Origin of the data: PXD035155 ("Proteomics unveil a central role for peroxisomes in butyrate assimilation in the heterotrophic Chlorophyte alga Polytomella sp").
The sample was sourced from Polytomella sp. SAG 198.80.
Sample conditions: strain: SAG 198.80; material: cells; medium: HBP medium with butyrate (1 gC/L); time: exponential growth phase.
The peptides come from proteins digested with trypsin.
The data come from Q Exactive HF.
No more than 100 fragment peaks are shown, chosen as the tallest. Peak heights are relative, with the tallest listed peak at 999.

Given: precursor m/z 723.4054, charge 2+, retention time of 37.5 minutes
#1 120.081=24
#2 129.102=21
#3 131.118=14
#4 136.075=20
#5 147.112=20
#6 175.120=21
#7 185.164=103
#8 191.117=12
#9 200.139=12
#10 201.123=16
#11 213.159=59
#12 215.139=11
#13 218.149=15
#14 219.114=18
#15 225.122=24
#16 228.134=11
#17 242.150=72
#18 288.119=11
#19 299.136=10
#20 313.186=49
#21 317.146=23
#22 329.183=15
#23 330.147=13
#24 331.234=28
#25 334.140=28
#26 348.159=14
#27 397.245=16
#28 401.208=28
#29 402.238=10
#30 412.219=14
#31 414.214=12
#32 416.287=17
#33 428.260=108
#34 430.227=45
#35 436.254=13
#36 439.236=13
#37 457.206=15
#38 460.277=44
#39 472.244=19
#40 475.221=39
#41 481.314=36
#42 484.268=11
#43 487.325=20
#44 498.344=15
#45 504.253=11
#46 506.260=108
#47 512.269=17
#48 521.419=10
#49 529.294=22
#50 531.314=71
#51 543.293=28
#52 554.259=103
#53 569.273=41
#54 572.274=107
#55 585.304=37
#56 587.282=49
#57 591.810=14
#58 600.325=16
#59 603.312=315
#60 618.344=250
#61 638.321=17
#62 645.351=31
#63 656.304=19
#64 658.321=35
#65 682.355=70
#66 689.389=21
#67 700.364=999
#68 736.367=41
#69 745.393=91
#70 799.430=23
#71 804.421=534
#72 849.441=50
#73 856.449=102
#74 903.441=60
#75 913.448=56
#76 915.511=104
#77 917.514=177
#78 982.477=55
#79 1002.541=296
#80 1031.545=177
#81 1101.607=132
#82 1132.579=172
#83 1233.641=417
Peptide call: IVTTNLWSAELAK, 99%
Monoisotopic mass: 1444.7926 Da | Precursor mass error: +2.5 ppm | Explained intensity: 38% | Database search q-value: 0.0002
Explained peaks: y1-H2O = 129.102, y1 = 147.112, a2 = 185.164, y2-H2O = 200.139, y2-NH3 = 201.123, b2 = 213.159, y2 = 218.149, internal SAE = 288.119, internal TTN-H2O = 299.136, internal TTN = 317.146, internal TNL = 329.183, y3 = 331.234, b4-H2O = 397.245, internal NLW = 414.214, internal TTNL = 430.227, y4 = 460.277, b5-NH3 = 512.269, b5 = 529.294, y5 = 531.314, y6-H2O = 600.325, y6 = 618.344, y7 = 804.421, y8 = 917.514, y9 = 1031.545, y10 = 1132.579, y11 = 1233.641